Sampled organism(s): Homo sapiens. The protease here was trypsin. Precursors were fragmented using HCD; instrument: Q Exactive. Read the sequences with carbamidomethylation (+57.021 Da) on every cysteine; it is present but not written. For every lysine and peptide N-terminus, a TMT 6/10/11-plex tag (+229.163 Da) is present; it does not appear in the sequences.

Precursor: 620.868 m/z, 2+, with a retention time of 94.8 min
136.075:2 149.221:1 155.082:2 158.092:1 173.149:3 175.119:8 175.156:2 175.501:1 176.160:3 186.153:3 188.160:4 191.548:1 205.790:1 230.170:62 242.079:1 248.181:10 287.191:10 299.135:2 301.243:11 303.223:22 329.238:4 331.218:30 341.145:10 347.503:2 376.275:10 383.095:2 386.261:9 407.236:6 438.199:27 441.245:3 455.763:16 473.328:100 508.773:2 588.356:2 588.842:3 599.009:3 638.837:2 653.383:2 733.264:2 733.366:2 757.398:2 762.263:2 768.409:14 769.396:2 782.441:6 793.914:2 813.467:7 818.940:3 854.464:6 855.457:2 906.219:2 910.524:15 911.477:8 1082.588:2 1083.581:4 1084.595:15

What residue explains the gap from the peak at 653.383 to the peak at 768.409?
It works out to 115.026, which fits aspartate (D) (residue mass 115.027).

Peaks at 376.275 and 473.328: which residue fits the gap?
Observed difference: 97.053. Matching residue: proline (P). Residue mass: 97.053.

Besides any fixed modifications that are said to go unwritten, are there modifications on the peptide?
Nope.

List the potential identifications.
1. TPPGADPK | 90%

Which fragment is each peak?
155.082 PG internal | 230.170 intact tag | 303.223 a1 | 331.218 b1 | 341.145 PGAD internal | 376.275 y1 | 407.236 y6^2 | 438.199 PPGAD internal | 455.763 y7^2 | 473.328 y2 | 588.356 y3 | 653.383 b5 | 768.409 b6 | 813.467 y6 | 910.524 y7

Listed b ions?
b1, b5 and b6.

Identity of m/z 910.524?
m/z 910.524 corresponds to y7, i.e. the last 7 residues (PPGADPK), charge 1+.

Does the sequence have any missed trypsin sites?
No, none.